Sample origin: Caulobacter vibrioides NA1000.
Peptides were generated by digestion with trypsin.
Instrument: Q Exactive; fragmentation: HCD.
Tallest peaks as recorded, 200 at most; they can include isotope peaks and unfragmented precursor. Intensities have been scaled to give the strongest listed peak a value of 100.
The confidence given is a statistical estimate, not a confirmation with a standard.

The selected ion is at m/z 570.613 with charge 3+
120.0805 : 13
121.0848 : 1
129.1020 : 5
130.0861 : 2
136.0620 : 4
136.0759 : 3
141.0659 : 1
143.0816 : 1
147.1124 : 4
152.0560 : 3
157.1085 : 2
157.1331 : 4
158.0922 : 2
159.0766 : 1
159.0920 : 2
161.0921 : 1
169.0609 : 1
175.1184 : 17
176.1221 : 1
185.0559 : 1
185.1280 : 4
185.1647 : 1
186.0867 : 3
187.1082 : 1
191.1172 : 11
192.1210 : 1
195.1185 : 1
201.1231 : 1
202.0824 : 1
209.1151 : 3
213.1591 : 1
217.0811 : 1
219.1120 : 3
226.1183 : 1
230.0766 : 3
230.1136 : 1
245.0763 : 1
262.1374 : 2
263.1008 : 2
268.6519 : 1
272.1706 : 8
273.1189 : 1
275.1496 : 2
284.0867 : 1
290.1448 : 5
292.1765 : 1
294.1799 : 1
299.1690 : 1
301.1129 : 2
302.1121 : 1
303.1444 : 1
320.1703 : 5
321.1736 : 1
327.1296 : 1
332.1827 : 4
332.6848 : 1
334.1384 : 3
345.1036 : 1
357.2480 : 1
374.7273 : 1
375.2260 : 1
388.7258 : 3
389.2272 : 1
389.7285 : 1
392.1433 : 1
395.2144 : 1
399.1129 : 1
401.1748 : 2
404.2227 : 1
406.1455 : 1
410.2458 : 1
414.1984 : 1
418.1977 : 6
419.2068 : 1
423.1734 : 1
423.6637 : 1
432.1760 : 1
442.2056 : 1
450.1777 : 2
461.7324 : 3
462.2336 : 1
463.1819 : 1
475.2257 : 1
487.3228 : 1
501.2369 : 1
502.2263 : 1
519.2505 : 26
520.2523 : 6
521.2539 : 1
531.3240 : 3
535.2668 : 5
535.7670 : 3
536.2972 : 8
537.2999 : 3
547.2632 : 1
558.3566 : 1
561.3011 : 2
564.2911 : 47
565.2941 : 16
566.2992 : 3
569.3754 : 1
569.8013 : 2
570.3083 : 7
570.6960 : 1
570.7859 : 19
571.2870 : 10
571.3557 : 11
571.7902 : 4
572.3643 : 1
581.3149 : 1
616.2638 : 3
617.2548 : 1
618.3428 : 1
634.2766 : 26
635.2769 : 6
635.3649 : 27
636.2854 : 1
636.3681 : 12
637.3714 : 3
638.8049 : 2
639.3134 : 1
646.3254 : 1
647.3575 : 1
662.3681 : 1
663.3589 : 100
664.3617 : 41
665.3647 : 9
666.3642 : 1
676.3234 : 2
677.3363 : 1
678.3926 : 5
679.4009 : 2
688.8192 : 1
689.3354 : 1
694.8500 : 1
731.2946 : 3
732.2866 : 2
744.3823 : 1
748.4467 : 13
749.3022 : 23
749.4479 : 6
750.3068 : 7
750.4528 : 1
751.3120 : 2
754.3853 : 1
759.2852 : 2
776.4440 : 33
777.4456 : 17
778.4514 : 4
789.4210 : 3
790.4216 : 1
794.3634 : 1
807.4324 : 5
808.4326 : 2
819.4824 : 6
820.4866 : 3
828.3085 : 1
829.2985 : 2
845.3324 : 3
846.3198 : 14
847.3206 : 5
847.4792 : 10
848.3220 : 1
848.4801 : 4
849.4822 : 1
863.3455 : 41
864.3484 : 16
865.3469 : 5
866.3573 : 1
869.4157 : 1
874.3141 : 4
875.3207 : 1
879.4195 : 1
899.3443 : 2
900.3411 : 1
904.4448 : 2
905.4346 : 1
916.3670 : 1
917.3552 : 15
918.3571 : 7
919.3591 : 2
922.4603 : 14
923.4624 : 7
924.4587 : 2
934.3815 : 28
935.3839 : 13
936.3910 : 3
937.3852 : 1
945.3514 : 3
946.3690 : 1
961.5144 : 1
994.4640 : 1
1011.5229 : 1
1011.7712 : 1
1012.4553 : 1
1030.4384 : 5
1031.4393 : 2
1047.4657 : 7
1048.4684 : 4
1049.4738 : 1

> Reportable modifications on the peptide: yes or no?
Nope.

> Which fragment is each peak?
y(1)+ 175.1184, y(2)+ 290.1448, y(4)+ 519.2505, y(5)+ 634.2766, y(6)+ 749.3022, y(7)+ 863.3455, y(7)++ 432.1760, y(8)+ 934.3815, y(9)+ 1047.4657, b(2)+ 320.1703, b(3)++ 209.1151, b(4)+ 564.2911, b(5)+ 663.3589, b(5)++ 332.1827, b(6)+ 776.4440, b(6)++ 388.7258, b(7)+ 847.4792, b(8)+ 961.5144, y(1)-H2O+ 157.1085, y(1)-NH3+ 158.0922, y(2)-NH3+ 273.1189, y(3)-NH3+ 401.1748, y(4)-H2O+ 501.2369, y(4)-NH3+ 502.2263, y(5)-H2O+ 616.2638, y(5)-NH3+ 617.2548, y(6)-H2O+ 731.2946, y(7)-H2O+ 845.3324, y(7)-NH3+ 846.3198, y(7)-H2O++ 423.1734, y(7)-NH3++ 423.6637, y(8)-H2O+ 916.3670, y(8)-NH3+ 917.3552, y(9)-NH3+ 1030.4384, b(2)-NH3+ 303.1444, b(4)-NH3+ 547.2632, a(2)+ 292.1765, a(4)+ 536.2972, a(5)+ 635.3649, a(6)+ 748.4467, a(7)+ 819.4824, internal LA-CO 157.1331, internal LA 185.1280, internal VL-CO 185.1647, internal AN 186.0867, internal ND-CO 202.0824, internal VL 213.1591, internal DT 217.0811, internal ND 230.0766, internal TQ 230.1136, internal LAN 299.1690, internal AND 301.1129, internal NDD 345.1036, internal LAND 414.1984, imm. F 120.0805, imm. Y 136.0759, imm. F isotope 121.0848, y(1)+ isotope 176.1221, b(2)+ isotope 321.1736, b(5)++ isotope 332.6848, b(6)++ isotope 389.2272, b(6)++ 2nd isotope 389.7285, y(4)+ isotope 520.2523, y(4)+ 2nd isotope 521.2539, a(4)+ isotope 537.2999, b(4)+ isotope 565.2941, b(4)+ 2nd isotope 566.2992, y(5)+ isotope 635.2769, y(5)+ 2nd isotope 636.2854, a(5)+ isotope 636.3681, a(5)+ 2nd isotope 637.3714, b(5)+ isotope 664.3617, b(5)+ 2nd isotope 665.3647, b(5)+ 3rd isotope 666.3642, a(6)+ isotope 749.4479, y(6)+ isotope 750.3068, a(6)+ 2nd isotope 750.4528, y(6)+ 2nd isotope 751.3120, b(6)+ isotope 777.4456, b(6)+ 2nd isotope 778.4514, a(7)+ isotope 820.4866, y(7)-NH3+ isotope 847.3206, y(7)-NH3+ 2nd isotope 848.3220, b(7)+ isotope 848.4801, b(7)+ 2nd isotope 849.4822, y(7)+ isotope 864.3484, y(7)+ 2nd isotope 865.3469, y(7)+ 3rd isotope 866.3573, y(8)-NH3+ isotope 918.3571, y(8)-NH3+ 2nd isotope 919.3591, y(8)+ isotope 935.3839, y(8)+ 2nd isotope 936.3910, y(9)-NH3+ isotope 1031.4393, y(9)+ isotope 1048.4684, y(9)+ 2nd isotope 1049.4738

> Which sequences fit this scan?
- RYPFVLANDDTQDR, 99%

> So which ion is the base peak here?
m/z 663.3589 corresponds to b(5)+, i.e. the first 5 residues (RYPFV), charge 1+.

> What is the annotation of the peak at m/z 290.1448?
Identity of m/z 290.1448: y(2)+ - the last 2 residues (DR), charge 1+.

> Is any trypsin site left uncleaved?
1, on the C-terminal side of R1.